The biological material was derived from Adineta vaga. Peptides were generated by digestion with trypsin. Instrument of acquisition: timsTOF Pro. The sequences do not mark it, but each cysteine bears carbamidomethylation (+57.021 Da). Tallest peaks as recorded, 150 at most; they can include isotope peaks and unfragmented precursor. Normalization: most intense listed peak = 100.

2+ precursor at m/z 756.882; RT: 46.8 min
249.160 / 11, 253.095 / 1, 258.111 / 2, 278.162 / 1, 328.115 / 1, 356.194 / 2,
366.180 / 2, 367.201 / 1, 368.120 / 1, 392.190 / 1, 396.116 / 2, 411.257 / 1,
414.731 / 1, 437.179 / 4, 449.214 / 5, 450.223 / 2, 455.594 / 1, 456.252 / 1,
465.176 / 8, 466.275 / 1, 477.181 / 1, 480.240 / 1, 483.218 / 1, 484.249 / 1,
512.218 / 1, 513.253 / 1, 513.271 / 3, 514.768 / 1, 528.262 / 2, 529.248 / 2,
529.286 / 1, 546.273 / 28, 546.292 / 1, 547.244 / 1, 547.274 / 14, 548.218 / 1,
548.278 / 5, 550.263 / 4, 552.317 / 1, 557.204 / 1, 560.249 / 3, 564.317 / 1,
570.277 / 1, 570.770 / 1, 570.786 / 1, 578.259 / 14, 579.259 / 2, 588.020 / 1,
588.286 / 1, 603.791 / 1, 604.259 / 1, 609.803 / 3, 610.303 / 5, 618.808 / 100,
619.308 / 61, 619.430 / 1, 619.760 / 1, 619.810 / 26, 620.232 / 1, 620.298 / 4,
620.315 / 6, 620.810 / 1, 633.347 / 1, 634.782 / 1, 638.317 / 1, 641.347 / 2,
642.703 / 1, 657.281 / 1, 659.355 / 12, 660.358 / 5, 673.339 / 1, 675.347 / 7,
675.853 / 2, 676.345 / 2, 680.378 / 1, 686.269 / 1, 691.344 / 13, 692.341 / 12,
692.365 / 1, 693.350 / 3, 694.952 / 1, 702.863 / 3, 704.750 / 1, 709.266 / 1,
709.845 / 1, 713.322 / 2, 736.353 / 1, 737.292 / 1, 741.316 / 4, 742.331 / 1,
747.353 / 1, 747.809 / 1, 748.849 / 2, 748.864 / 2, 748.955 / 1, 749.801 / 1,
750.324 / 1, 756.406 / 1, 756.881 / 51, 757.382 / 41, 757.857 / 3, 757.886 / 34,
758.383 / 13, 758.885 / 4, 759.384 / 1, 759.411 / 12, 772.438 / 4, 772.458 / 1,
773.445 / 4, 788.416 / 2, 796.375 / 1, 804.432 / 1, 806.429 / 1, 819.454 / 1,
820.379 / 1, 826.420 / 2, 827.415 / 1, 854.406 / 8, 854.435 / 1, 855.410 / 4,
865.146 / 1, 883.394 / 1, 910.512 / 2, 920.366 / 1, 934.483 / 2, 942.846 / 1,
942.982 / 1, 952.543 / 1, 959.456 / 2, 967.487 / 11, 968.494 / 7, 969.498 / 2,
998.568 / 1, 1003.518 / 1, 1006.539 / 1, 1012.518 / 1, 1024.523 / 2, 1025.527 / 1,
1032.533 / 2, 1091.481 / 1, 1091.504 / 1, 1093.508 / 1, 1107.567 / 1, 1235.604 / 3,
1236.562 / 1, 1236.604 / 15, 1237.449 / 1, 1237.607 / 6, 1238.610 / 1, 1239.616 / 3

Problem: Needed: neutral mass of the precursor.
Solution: Applying (m/z − 1.00728) × 2 yields 1511.749 Da.

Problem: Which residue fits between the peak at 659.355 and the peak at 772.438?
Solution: The residue mass of leucine or isoleucine (L/I) is 113.084, which matches the gap of 113.083.

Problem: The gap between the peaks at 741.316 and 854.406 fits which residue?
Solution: The spacing comes out at 113.090. That corresponds to leucine or isoleucine (L/I), residue mass 113.084.

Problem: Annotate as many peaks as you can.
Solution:
249.160 → a2
253.095 → internal DH
328.115 → internal PDD
356.194 → b3-H2O
366.180 → internal DHI
368.120 → internal DDH
392.190 → y3
449.214 → y4
465.176 → internal PDDH
484.249 → b8^2+
529.248 → y5-NH3
546.273 → y5
547.274 → y5 isotope
548.278 → y5 2nd isotope
570.277 → y10^2+
578.259 → internal PDDHI
579.259 → internal PDDHI isotope
604.259 → b5
609.803 → b11-NH3^2+
610.303 → y11-NH3^2+
618.808 → y11^2+
619.308 → y11^2+ isotope
619.810 → y11^2+ 2nd isotope
620.315 → y11^2+ 3rd isotope
659.355 → y6
660.358 → y6 isotope
675.347 → y12^2+
675.853 → y12^2+ isotope
691.344 → internal PDDHII
692.341 → internal PDDHII isotope
693.350 → internal PDDHII 2nd isotope
713.322 → a6
741.316 → b6
756.881 → precursor^2+
757.382 → precursor^2+ isotope
757.886 → precursor^2+ 2nd isotope
758.383 → precursor^2+ 3rd isotope
772.438 → y7
773.445 → y7 isotope
854.406 → b7
855.410 → b7 isotope
967.487 → b8
968.494 → b8 isotope
969.498 → b8 2nd isotope
1024.523 → y9
1025.527 → y9 isotope
1235.604 → b11
1236.604 → y11
1237.607 → y11 isotope
1238.610 → y11 2nd isotope

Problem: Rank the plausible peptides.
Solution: YLPDDHIIPGNMK, probability 0.99

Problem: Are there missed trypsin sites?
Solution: None present.

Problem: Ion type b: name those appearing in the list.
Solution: b5, b6, b7, b8 and b11.